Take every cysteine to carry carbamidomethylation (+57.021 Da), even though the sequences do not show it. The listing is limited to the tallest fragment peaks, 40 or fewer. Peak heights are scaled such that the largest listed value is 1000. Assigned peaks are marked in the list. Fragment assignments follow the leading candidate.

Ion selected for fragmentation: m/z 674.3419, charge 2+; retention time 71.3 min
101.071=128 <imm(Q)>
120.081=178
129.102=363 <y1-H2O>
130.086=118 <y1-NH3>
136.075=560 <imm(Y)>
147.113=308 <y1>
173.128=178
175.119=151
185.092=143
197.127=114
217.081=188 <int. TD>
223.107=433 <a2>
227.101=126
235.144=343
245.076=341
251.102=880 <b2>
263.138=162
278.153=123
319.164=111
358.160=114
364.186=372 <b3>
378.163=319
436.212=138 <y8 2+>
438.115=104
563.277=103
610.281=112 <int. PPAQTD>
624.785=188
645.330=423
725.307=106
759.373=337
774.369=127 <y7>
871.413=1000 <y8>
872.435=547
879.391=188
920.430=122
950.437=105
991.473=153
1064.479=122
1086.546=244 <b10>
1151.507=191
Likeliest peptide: SYLLPPAQTDDK
Confidence: 0.99
Next best: none
Mods: none
Elemental formula: C60H94N14O21
Mass error: -1.9 ppm
Explained intensity: 49%
Backbone bonds with an ion: 6 of 11
Protein match: Myotubularin-related protein 10 (Mtmr10, Q7TPM9)
Protein positions: 13-24
Order not fixed by the main ion series: S1-Y2, P6-D10

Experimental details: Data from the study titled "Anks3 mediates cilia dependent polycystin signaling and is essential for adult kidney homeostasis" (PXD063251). The sample was taken from Mus musculus. Sample conditions: strain: Pkd1 flox/flox; Pax8rtTA; TetOCre; material: primary kidney cell culture; extract: anti-Anks3 immunoprecipitate, 75 kDa gel band. The peptides result from digestion with trypsin. Run on Q Exactive Plus.